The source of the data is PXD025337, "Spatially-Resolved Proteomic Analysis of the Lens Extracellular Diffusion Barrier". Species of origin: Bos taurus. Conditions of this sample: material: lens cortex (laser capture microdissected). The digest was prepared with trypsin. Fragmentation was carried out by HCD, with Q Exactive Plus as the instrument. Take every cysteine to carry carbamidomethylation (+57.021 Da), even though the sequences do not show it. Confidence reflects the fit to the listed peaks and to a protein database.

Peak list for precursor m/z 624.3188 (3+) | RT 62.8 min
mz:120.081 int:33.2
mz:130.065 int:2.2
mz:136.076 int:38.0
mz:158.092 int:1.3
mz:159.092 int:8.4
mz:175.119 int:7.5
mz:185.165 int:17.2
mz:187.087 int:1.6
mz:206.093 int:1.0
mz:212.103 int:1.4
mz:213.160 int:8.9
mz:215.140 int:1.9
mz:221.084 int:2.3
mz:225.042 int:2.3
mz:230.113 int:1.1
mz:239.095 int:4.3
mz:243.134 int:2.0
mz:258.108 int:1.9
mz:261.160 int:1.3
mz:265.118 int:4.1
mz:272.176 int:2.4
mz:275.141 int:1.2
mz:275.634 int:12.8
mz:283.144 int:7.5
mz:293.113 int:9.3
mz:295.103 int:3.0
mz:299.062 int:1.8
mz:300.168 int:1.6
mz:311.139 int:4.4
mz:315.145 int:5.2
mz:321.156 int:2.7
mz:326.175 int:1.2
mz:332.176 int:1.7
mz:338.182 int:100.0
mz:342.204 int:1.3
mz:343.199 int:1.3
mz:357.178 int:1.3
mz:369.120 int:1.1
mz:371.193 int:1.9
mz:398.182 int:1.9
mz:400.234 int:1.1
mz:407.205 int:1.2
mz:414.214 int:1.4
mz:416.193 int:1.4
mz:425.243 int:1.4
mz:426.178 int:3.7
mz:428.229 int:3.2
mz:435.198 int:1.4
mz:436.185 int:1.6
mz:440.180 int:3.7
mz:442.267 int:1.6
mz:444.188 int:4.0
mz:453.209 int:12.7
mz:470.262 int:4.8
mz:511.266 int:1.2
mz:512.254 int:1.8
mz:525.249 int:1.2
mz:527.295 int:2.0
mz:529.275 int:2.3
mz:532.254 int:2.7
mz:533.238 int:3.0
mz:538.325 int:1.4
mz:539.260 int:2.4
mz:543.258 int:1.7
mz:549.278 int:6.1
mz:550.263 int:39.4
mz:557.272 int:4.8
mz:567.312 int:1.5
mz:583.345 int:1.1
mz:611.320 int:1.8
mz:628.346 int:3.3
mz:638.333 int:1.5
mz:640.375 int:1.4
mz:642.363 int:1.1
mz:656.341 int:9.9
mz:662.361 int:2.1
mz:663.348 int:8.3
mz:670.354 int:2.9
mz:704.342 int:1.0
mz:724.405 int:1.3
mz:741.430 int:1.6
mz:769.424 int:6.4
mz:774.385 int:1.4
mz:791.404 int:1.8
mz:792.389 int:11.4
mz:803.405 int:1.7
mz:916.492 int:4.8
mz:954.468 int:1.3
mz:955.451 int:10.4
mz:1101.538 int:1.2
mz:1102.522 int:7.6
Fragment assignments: y1 175.119 | y2 338.182 | y3 453.209 | y4 550.263 | y4^2+ 275.634 | y5 663.348 | y5^2+ 332.176 | y6 792.389 | y7 955.451 | y8 1102.522 | b2 213.160 | b3 342.204 | b5 470.262 | b6 656.341 | b7 769.424 | b8 916.492 | y1-17 158.092 | y2-17 321.156 | y3-18 435.198 | y3-17 436.185 | y4-18 532.254 | y4-17 533.238 | y6-18 774.385 | b6-18 638.333 | a2 185.165 | a5 442.267 | a6 628.346 | a7 741.430 | int. LE-28 215.140 | int. LE 243.134 | int. EGA 258.108 | int. IF 261.160 | int. YE-28 265.118 | int. WI-28 272.176 | int. FY-28 283.144 | int. YE 293.113 | int. WI 300.168 | int. FY 311.139 | int. GAW 315.145 | int. LEGA 371.193 | int. GAWI 428.229 | int. FYE 440.180 | int. EGAW 444.188 | imm(F) 120.081 | imm(Y) 136.076 | imm(W) 159.092
First choice: VLEGAWIFYELPN[Deamidated]YR
Reliability: near certain
Alternatives: none close
Molecular formula: C91H127N19O24
Bonds covered: 12 of 14
Protein match: Gamma-crystallin S (CRYGS, P06504)
Position in protein: 132-146
Observed mass: 1869.935 Da